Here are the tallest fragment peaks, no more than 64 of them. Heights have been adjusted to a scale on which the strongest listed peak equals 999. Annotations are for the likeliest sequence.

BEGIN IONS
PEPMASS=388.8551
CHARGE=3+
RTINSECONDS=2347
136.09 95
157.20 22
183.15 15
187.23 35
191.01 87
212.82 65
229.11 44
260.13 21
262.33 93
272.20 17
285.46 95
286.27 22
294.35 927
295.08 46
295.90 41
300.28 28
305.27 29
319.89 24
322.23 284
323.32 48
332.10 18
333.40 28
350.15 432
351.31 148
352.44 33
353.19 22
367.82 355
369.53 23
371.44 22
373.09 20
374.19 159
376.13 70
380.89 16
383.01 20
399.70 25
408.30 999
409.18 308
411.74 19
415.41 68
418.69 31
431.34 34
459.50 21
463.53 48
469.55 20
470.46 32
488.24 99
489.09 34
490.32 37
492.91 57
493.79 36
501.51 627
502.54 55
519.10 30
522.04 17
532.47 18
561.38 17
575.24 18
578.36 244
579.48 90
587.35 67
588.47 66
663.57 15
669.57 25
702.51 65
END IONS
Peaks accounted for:
431.34: y(3) +M(+15.99)HK
488.24: y(4) +G
587.35: y(5) +V
294.35: y(5)^2
702.51: y(6) +D
408.30: y(7)^2 +L
501.51: y(8)^2 +W
350.15: b(2) +YW
578.36: b(4) +LD
367.82: b(6)^2 +VG
322.23: a(2)
136.09: immonium Y
351.31: b(2) 13C
489.09: y(4) 13C
579.48: b(4) 13C
Candidate sequences:
#1 YWLDVGM(+15.99)HK (confidence 98%)
Mods: oxidation on M7
Monoisotopic mass: 1163.5434 Da
Mass error: +0.1 ppm
Explained intensity: 68%
Protein match: Polycomb protein Su(z)12 (Su(z)12, Q9NJG9)
Residues: 669-677
Residues the ladder does not order: M7-K9

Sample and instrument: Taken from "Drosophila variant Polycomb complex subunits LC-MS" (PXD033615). This one is from Drosophila melanogaster. Sample details: material: embryo nuclear extract; time: 12 to 24 h embryos; treatment: bait Jarid2; genotype: BioTAP-tagged transgenic line; method: BioTAP-XL affinity purification. Digestion was done with trypsin. MS/MS fragmentation: CID. Fragment masses are of low resolution, good to about 0.5 m/z.